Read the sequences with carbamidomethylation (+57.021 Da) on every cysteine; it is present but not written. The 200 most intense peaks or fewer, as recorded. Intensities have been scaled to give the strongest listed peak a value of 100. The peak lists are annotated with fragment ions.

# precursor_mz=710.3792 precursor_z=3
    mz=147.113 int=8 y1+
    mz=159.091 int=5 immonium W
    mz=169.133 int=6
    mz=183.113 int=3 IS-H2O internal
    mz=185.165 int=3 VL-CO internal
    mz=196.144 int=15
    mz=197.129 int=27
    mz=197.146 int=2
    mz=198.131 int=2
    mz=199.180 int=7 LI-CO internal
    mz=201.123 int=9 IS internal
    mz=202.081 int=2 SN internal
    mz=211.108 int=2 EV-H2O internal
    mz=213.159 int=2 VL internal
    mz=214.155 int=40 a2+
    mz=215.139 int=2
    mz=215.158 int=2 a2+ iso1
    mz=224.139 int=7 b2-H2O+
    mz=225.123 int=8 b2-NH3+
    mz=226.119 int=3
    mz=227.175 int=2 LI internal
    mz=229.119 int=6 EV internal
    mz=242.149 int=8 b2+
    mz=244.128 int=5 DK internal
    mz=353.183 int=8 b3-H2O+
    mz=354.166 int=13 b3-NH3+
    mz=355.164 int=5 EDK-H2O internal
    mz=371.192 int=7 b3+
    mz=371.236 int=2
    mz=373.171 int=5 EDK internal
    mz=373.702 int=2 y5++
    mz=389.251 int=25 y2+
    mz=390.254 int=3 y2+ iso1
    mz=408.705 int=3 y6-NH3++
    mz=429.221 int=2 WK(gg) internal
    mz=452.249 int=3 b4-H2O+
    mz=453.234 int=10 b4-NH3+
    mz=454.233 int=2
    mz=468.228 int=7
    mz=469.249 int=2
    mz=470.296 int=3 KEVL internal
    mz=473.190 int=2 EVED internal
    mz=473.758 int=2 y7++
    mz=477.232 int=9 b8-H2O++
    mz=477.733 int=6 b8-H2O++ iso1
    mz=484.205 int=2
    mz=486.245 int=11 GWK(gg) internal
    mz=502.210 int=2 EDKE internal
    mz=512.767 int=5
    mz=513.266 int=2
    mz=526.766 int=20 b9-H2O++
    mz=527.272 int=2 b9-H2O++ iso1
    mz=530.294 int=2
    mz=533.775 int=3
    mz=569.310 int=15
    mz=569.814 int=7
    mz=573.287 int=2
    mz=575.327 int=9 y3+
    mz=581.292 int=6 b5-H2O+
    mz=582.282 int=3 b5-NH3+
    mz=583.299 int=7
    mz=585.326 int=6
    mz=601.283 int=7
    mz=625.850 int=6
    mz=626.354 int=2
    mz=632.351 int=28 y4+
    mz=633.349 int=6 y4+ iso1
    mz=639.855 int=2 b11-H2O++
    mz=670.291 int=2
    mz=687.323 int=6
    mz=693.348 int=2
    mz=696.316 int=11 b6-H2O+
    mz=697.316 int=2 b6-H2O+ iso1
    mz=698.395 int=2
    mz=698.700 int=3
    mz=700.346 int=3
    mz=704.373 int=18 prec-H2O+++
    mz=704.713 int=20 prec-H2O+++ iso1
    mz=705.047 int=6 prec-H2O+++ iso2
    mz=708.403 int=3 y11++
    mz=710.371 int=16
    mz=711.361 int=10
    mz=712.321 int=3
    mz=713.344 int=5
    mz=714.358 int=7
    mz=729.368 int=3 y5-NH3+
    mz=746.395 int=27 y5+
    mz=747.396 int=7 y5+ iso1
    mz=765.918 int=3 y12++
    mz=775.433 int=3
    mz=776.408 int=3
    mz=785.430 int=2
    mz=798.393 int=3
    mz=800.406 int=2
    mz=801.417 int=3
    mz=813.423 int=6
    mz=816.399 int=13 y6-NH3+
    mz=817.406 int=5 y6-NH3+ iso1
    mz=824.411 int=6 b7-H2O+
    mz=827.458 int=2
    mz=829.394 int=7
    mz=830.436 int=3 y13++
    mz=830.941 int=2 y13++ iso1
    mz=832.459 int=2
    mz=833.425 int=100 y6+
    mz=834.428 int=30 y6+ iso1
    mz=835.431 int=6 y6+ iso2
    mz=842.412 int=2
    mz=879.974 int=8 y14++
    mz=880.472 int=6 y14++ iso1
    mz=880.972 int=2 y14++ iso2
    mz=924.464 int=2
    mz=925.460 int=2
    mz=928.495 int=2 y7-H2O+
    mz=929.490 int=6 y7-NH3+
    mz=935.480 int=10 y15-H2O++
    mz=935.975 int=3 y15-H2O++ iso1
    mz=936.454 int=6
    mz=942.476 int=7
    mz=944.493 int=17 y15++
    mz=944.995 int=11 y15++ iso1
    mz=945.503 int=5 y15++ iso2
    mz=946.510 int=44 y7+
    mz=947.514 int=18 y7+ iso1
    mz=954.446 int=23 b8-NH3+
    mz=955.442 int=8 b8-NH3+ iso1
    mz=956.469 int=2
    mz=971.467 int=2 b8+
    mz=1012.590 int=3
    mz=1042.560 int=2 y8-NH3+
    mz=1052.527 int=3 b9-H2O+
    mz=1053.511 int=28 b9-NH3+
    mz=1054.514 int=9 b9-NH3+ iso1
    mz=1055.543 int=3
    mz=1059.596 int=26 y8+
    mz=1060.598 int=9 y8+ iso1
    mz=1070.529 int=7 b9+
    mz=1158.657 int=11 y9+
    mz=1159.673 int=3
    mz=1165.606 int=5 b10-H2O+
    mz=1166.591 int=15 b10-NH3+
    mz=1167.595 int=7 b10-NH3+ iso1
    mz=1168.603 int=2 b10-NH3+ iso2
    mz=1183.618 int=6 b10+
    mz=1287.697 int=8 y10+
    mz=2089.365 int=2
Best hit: QIEVEDKEVLISNGWK(gg)K (99%)
Calculated mass: 2128.1164 Da | Mass error: -0.3 ppm | Cleavages seen: 15 of 16 | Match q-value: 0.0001 | Protein match: Protein mono-ADP-ribosyltransferase PARP14 (Parp14, Q2EMV9) | Organism: Mus musculus

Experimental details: The analysed material came from Mus musculus. Recorded for this sample: material: macrophages; treatment: lipopolysaccharide; extract: K-ε-GG ubiquitin remnant peptide enrichment. Digestion of the proteins employed trypsin. Acquisition details: instrument Q Exactive, fragmentation HCD.